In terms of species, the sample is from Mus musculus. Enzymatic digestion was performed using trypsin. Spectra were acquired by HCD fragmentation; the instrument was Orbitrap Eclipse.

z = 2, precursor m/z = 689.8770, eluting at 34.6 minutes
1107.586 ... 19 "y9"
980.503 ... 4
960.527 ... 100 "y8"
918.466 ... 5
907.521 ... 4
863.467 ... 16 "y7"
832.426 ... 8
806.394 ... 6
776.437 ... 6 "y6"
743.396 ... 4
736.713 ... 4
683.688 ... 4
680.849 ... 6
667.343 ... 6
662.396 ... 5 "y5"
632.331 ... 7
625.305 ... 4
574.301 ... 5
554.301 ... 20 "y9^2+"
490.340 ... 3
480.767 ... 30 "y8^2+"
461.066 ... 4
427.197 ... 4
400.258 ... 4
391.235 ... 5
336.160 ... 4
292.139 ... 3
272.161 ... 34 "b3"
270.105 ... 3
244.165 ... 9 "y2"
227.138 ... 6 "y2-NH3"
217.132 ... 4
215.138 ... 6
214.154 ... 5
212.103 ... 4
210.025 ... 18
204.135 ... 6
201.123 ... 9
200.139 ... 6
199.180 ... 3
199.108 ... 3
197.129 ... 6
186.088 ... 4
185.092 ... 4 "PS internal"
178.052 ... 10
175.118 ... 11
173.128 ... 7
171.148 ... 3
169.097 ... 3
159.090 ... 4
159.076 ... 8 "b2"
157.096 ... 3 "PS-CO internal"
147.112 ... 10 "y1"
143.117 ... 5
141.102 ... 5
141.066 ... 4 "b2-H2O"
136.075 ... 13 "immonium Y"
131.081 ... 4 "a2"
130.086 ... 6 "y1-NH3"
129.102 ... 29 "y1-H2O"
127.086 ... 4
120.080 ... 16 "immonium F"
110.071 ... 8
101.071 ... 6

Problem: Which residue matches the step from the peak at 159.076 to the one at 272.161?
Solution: Here the gap is 113.085, a match for leucine or isoleucine (L/I) with its residue mass of 113.084.

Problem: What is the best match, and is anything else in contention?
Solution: TGIFPSNYVRPK
Match confidence: high